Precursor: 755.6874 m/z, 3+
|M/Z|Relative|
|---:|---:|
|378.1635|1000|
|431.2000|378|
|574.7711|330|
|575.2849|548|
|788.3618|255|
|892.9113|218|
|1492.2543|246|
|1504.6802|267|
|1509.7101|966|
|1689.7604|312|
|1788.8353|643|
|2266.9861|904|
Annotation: y3 431.20; y9^2 574.77; y12 1504.68; y13^2 788.36; y14 1689.76; y15 1788.84; b3 378.16
Candidates:
* YDVVVNANQNPGTYWIHM[+15.9949]K (confidence 0.85)
* another sequence or form (confidence 0.15)
Chemical formula: C102H149N27O30S | Error: -12.4 ppm | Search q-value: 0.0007 | Observed mass: 2264.040 Da

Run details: The sample comes from Neocapritermes taracua. The sample: material: purified blue laccase BP76 protein; extract: LysC and trypsin digest. Enzyme: trypsin. Note that the instrument was timsTOF SCP.